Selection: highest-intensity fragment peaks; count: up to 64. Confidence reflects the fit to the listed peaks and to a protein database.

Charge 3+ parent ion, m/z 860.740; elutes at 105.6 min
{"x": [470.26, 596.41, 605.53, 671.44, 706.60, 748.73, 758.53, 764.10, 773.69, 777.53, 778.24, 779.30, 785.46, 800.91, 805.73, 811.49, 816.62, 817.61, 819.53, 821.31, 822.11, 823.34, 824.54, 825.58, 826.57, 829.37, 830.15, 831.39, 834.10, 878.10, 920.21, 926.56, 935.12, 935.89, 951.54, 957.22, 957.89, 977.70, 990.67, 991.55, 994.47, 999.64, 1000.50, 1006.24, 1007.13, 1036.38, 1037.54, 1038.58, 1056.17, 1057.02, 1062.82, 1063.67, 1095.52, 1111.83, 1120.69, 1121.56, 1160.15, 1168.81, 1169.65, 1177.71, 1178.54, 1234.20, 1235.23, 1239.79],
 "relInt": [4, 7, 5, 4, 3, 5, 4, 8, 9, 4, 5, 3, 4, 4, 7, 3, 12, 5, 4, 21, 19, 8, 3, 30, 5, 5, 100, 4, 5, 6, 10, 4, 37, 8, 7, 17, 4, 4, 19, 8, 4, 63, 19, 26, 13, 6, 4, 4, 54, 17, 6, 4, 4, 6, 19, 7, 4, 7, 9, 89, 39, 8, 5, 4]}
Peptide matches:
#1 ILNELENIDDEC(cam)EEKDIDFVK, secure
PTMs: carbamidomethylation on C12
Explained intensity: 40%
Bond coverage: 10 of 20
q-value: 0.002
Protein match: Hulk, isoform F (hlk, E1JGY6)
Residues: 841-861
Neutral mass: 2579.198 Da
Residues the ladder does not order: E11-K21
Peak annotations:
470.26,b4
764.10,y12^2
821.31,y13^2
878.10,y14^2
935.12,y15^2
990.67,y16-18^2
999.64,y16^2
1056.17,y17^2
1120.69,y18^2
1169.65,b10
1177.71,y19^2
1234.20,y20^2

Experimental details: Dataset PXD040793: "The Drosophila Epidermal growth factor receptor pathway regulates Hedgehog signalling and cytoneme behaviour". organism=Drosophila melanogaster. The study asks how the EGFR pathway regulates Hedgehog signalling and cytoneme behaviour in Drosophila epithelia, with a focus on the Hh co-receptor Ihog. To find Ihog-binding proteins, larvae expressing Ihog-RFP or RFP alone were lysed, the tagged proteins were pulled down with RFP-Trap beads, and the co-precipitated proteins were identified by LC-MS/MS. Recorded for this sample: material: whole larvae; genotype: act-Gal4, Gal80ts > UAS-Ihog-RFP; treatment: RFP-Trap pull-down of Ihog-RFP; time: 18 h transgene expression; extract: RFP-Trap immunoprecipitate. enzyme=trypsin. Instrument: LTQ Orbitrap Velos (fragmentation by CID). Low-resolution MS/MS; allow 0.5 m/z on fragment masses.